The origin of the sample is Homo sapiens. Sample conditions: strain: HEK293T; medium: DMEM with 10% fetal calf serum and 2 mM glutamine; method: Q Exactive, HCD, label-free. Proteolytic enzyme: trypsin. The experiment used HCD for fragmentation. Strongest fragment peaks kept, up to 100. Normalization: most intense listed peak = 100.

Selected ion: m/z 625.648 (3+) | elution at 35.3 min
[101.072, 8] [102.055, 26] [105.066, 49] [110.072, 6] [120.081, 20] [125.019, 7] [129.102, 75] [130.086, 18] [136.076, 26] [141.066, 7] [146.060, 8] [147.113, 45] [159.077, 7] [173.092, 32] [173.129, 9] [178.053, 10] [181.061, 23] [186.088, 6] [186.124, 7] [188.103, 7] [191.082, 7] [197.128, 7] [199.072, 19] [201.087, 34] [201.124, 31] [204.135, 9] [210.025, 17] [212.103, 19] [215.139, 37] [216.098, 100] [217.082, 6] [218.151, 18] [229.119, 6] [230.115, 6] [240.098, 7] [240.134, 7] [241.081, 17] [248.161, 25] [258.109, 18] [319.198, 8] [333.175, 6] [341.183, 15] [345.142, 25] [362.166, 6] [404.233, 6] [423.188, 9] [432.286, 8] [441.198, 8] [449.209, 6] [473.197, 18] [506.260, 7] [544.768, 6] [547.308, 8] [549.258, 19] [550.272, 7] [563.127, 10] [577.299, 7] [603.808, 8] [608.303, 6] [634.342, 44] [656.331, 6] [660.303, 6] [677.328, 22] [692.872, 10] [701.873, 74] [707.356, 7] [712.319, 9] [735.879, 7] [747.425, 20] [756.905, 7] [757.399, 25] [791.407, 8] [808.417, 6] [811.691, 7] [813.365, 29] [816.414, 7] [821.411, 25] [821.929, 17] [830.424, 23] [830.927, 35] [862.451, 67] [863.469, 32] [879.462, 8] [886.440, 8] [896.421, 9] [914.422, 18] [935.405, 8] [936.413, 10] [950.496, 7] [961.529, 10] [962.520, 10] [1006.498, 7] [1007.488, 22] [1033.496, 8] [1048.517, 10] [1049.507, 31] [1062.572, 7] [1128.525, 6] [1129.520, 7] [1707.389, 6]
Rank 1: SQEQPDKTVDISDLATK (prob. 99%)
PTMs: none; Molecular formula: C78H131N21O32; Theoretical neutral mass: 1873.9269 Da; Explained intensity: 49%; Cleavages seen: 13 of 16; Taxon: Homo sapiens; Precursor neutral mass: 1873.922 Da; Residues whose order the peaks leave open: S1-Q2, P5-K7
Explained peaks: 216.10: b2; 129.10: y1-H2O; 701.87: y13^2; 862.45: y8; 147.11: y1; 634.34: y6; 830.93: y15^2+i; 813.37: b7; 102.06: immonium E; 248.16: y2; 821.41: y15-H2O^2; 345.14: b3; 757.40: y14-NH3^2; 830.42: y15^2; 747.43: y7; 199.07: b2-NH3; 130.09: y1-NH3; 914.42: b8; 473.20: b4; 341.18: int(PDK); 961.53: y9; 692.87: y13-H2O^2; 896.42: b8-H2O; 319.20: y3; 547.31: y5; 101.07: immonium Q; 432.29: y4; 1062.57: y10; 1129.52: b10+i; 756.91: y14-H2O^2; 188.10: a2; 1128.53: b10